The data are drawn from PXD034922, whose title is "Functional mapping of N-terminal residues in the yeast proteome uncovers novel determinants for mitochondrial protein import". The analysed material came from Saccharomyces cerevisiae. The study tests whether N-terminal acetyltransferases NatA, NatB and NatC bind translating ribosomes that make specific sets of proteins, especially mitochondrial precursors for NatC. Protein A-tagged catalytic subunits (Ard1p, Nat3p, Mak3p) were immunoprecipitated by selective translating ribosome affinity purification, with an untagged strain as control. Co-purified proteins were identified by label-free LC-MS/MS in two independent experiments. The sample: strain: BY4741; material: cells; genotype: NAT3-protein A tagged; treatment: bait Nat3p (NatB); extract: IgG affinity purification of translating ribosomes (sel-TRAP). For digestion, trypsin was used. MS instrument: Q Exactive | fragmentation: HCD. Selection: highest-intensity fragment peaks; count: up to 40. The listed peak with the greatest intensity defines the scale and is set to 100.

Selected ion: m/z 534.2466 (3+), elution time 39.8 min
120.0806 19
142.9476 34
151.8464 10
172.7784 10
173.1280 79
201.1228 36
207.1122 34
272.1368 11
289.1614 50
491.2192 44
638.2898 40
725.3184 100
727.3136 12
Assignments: 289.1614 -> y2 +NR; 491.2192 -> y4 +SD; 638.2898 -> y5 +F; 725.3184 -> y6 +S; 201.1228 -> b2 +SL; 272.1368 -> y2-NH3; 173.1280 -> a2; 120.0806 -> immonium F
Call: SLEMTQSVSFSDNR
Confidence in the match: fairly high, 90%
Elemental formula: C65H105N19O26S; Calculated monoisotopic mass: 1599.7199 Da; Precursor mass error: -1.2 ppm; Share of listed intensity explained: 79%; Backbone bonds with an ion: 5 of 13; Species: Saccharomyces cerevisiae